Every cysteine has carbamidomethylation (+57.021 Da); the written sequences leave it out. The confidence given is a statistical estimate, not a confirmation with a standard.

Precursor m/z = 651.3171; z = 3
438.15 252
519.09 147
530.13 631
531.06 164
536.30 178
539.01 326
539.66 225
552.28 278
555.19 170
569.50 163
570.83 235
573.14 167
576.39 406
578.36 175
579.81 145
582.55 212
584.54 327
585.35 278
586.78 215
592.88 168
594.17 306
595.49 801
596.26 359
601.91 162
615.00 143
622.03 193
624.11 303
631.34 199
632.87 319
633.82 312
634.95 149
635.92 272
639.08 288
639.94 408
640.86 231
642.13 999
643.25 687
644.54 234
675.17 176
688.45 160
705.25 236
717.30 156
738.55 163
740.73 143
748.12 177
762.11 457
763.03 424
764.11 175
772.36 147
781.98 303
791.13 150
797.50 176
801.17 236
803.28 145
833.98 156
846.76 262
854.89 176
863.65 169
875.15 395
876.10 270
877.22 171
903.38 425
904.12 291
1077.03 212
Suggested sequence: M[Oxidation]LDADITDSVIGEGCVIK (0.99)
Precursor mass error: +0.8 ppm | Matched intensity: 31% | Residues the ladder does not order: M1-I6, T7-V10, C15-K18
Annotated peaks: 519.09 (y4) | 530.13 (b10-H2O²⁺) | 539.01 (b10²⁺) | 576.39 (y5) | 595.49 (b11²⁺) | 624.11 (b12²⁺) | 639.08 (y12²⁺) | 675.17 (b6) | 705.25 (y6) | 717.30 (b14²⁺) | 762.11 (y7) | 846.76 (b16²⁺ or y16²⁺) | 875.15 (y8) | 876.10 (y8 M+1) | 903.38 (b17²⁺ or y17²⁺)

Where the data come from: The protease here was trypsin. For these spectra the fragmentation method was CID. Fragment tolerance: 0.5 m/z.